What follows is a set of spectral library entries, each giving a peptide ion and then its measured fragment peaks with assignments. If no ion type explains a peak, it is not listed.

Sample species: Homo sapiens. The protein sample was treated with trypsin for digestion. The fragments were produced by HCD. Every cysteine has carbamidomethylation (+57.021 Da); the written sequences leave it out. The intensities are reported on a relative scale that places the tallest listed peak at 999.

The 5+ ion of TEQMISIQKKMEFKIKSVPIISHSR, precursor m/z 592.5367
183.150	116	int PI-CO
203.104	999	a2
211.146	73	int PI
213.089	57	b2-H2O
231.099	954	b2
243.627	82	y4 2+
260.108	58	int QM
262.153	75	y2
300.169	100	y5 2+
359.159	203	b3
399.213	180	y3
405.238	412	y7 2+
486.246	810	y4
490.202	76	b4
504.644	59	y13 3+
589.133	65	parent-NH3 5+
589.335	85	parent-NH3 5+ 13C
589.535	44	parent-NH3 5+ 13C2
599.331	551	y5
712.412	77	y6
786.132	63	y20 3+
787.448	64	b20 3+
809.469	385	y7
823.823	49	y21 3+
995.579	52	y9
Reliability: near certain

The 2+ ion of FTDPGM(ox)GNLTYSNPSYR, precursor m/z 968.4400
120.082	66	immonium F
175.119	33	y1
231.113	36	b2-H2O
302.118	41	int PGM(ox)
338.184	48	y2
522.272	403	y4
636.310	173	y5
723.344	211	y6
754.864	385	y14-CH4SO 2+
777.857	125	y14-H2O 2+
786.864	999	y14 2+
844.379	53	y15 2+
886.409	315	y7
987.461	482	y8
1100.540	156	y9
1271.612	248	y11
Reliability: near certain

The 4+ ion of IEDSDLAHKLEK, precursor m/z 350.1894
110.072	451	immonium H
129.103	917	y1-H2O
130.087	415	y1-NH3
147.113	535	y1
175.072	250	int DS-CO
201.124	266	int DL-CO
203.067	263	int DS
209.104	447	int AH
215.140	511	a2
229.119	71	int DL
243.135	364	b2
258.146	247	y2-H2O
266.162	214	int HK
276.157	176	y2
300.084	75	int DSD-H2O
316.152	82	int SDL
318.095	76	int DSD
318.696	329	y5-H2O 2+
327.701	912	y5 2+
337.198	73	int AHK
354.216	270	y6-H2O 2+
358.161	83	b3
363.219	999	y6 2+
389.241	335	y3
410.758	71	y7-H2O 2+
419.763	587	y7 2+
468.274	150	y8-H2O 2+
477.278	370	y8 2+
499.324	67	y4-H2O
511.785	264	y9-H2O 2+
517.339	506	y4
520.792	555	y9 2+
569.794	67	y10-NH3 2+
578.305	260	y10 2+
654.396	438	y5
725.433	364	y6
Reliability: near certain

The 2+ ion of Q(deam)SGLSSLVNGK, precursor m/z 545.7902
129.102	41	y1-H2O
147.112	31	y1
189.087	67	a2
199.071	83	b2-H2O
204.134	87	y2
217.081	70	b2
256.092	50	b3-H2O
258.144	32	int SGL
274.103	115	b3
301.150	40	y3-NH3
318.176	262	y3
359.191	76	a4
369.176	169	b4-H2O
387.183	32	b4
417.245	198	y4
456.207	169	b5-H2O
530.329	159	y5
536.784	36	parent-H2O 2+
617.360	422	y6
686.382	47	y7-H2O
687.371	56	y7-NH3
704.393	999	y7
817.476	53	y8
874.497	205	y9
Reliability: near certain